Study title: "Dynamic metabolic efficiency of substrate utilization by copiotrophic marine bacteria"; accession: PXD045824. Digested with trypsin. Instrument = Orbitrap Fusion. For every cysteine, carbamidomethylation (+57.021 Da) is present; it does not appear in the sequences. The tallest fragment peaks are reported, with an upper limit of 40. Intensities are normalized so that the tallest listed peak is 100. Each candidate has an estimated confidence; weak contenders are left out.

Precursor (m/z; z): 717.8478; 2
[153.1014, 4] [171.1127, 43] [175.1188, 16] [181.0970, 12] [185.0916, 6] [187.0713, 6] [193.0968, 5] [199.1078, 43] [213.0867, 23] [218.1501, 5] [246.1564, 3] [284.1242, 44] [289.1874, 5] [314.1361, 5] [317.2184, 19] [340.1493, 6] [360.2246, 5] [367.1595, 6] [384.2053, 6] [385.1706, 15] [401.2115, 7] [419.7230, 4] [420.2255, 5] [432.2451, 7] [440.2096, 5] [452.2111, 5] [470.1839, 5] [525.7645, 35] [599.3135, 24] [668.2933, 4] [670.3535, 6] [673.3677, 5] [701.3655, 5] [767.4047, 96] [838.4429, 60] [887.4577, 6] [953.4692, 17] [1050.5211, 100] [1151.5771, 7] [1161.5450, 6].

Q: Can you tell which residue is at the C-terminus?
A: Arginine, R.

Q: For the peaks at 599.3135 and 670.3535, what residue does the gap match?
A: The separation is 71.0400, consistent with alanine (A) at residue mass 71.0371.

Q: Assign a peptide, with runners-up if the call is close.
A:
- ADPTPDAPAPTPER - very high, 99%

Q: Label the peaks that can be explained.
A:
y1 175.12
y3 401.21
y5 599.31
y6 670.35
y7 767.40
y7++ 384.21
y8 838.44
y8++ 419.72
y9 953.47
y10 1050.52
y10++ 525.76
y11 1151.58
b2 187.07
b3 284.12
b4 385.17
b7 668.29
b4-H2O 367.16
PT-H2O internal 181.10
DP-CO internal 185.09
PT internal 199.11
DP internal 213.09
DPT internal 314.14
PDAPA internal 452.21
Probably mixed in: LGDDM(+15.99)DVNAGAAAAK [z=2] - b2 171.11, y2 218.15, y3 289.19, y4 360.22, y8 673.37, y10 887.46